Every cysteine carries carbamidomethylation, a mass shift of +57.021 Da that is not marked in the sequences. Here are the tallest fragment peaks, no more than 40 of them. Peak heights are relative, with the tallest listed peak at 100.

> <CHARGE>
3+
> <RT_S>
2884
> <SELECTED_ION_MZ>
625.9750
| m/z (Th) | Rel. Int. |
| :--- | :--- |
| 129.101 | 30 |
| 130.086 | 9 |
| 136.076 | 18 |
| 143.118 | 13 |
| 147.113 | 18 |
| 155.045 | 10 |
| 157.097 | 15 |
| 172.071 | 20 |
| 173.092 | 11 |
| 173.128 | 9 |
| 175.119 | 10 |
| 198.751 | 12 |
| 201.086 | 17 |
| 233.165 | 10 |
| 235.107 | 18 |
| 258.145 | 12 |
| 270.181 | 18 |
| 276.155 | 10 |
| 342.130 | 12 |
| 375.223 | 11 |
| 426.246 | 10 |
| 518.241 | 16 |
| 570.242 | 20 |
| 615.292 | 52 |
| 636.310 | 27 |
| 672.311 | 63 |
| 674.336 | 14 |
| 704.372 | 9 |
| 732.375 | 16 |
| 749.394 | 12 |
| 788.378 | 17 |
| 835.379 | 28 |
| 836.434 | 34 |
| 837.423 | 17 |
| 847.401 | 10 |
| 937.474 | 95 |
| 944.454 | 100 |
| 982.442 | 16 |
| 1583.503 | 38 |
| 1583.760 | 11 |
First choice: NGGPLDHLQPDEIDVEK
Match confidence: 90%
Elemental formula: C80H126N22O30 | Theoretical neutral mass: 1874.9010 Da | Explained intensity: 32% | Organism: Schistosoma mansoni | Stretches of unproven order: N1-G2, G3-Q9, E12-D14
Peaks accounted for:
* 129.101 = y1-H2O
* 130.086 = y1-NH3
* 147.113 = y1
* 155.045 = b2-NH3
* 172.071 = b2
* 258.145 = y2-H2O
* 276.155 = y2
* 342.130 = PDE internal
* 375.223 = y3
* 570.242 = PDEID internal
* 704.372 = PLDHLQ internal
* 732.375 = y6
* 847.401 = y7
* 944.454 = y8
Probable co-eluting peptide: GVLFYGPPGCGK, 2+, precursor 626.31. Ions: b2 157.097, b3 270.181, y5 518.241, y6 615.292, y7 672.311, y8 835.379, y9 982.442

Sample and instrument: organism=Schistosoma mansoni. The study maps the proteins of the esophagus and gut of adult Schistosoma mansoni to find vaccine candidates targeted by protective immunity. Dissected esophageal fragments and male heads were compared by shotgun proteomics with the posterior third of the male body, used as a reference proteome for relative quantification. Sample conditions: material: esophageal fragment; time: adult, 45 days after mouse infection. Protease used: trypsin.